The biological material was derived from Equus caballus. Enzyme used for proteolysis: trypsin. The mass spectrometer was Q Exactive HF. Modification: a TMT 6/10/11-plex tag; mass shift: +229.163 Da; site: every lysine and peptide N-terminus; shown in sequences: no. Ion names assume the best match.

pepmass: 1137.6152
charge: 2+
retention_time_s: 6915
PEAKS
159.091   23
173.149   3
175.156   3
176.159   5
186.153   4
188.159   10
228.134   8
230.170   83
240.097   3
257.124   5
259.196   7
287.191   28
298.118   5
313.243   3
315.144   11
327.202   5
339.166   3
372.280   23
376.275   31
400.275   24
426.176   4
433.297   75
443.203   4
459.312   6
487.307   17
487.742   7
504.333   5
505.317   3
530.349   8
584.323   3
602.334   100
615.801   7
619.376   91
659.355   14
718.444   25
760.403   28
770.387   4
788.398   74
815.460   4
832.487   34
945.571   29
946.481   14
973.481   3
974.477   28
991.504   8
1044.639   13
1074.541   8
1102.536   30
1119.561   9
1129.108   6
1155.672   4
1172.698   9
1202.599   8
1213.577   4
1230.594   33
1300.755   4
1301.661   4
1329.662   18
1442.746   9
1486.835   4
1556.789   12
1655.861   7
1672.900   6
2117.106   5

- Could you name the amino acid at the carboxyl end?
  Lysine, i.e. K.

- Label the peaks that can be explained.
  {"y1 +K": 376.275, "y2 +G": 433.297, "y3 +W": 619.376, "y4 +V": 718.444, "y5 +N": 832.487, "y6 +L": 945.571, "y7 +V": 1044.639, "y8 +Q": 1172.698, "y9 +Q": 1300.755, "y10 +W": 1486.835, "y12 +GE": 1672.900, "b1 +G": 287.191, "b2 +L": 400.275, "b3 +S": 487.307, "b4 +D": 602.334, "b5 +G": 659.355, "b6 +E": 788.398, "b7 +W": 974.477, "b8 +Q": 1102.536, "b9 +Q": 1230.594, "b10 +V": 1329.662, "b11 +L": 1442.746, "b12 +N": 1556.789, "b13 +V": 1655.861, "y5-NH3": 815.460, "y8-NH3": 1155.672, "b4-H2O": 584.323, "b6-H2O": 770.387, "b9-NH3": 1213.577, "a1": 259.196, "a2": 372.280, "a3": 459.312, "a6": 760.403, "a7": 946.481, "a8": 1074.541, "a9": 1202.599, "a10": 1301.661, "prec-NH3++": 1129.108, "internal QV": 228.134, "internal QQ": 257.124, "internal WQ": 315.144, "internal VLN": 327.202, "internal WQQ": 443.203, "W immonium": 159.091, "tag ion": 230.170}

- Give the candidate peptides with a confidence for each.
  GLSDGEWQQVLNVWGK
Confidence: near certain

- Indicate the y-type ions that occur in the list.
  y1, y2, y3, y4, y5, y6, y7, y8, y9, y10 and y12.

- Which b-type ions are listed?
  b1, b2, b3, b4, b5, b6, b7, b8, b9, b10, b11, b12 and b13.